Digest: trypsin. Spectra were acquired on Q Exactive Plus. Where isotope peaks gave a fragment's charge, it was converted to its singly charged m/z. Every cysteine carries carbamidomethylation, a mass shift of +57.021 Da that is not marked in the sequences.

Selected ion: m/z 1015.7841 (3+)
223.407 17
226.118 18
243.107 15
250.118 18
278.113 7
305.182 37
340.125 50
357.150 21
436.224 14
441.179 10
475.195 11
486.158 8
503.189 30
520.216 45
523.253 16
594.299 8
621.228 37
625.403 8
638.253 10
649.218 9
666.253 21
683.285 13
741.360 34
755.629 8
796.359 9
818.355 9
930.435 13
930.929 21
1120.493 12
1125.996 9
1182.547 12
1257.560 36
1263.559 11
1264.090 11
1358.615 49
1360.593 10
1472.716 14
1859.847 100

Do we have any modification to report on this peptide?
No modifications to list.

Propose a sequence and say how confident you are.
GNANYYIETCPQYLTHTYDFASMTGK [99%]

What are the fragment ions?
305.18	y3 +TGK
436.22	y4 +M
523.25	y5 +S
594.30	y6 +A
741.36	y7 +F
1120.49	y10 +TYD
1257.56	y11 +H
1358.62	y12 +T
1859.85	y16
930.44	y16²⁺
1263.56	y21²⁺
243.11	b3 +GNA
357.15	b4 +N
520.22	b5 +Y
683.29	b6 +Y
796.36	b7 +I
340.13	b4-NH3
503.19	b5-NH3
666.25	b6-NH3
226.12	int(PQ)
250.12	int(NY-CO)
278.11	int(NY)
441.18	int(NYY)
930.93	y16²⁺ 13C

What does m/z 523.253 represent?
m/z 523.253 is labelled y5, which refers to the last 5 residues (SMTGK), charge 1+.

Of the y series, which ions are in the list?
y3, y4, y5, y6, y7, y10, y11, y12, y16 and y21.

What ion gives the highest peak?
mz=1859.847; ion=y16; description=the last 16 residues (PQYLTHTYDFASMTGK), charge 1+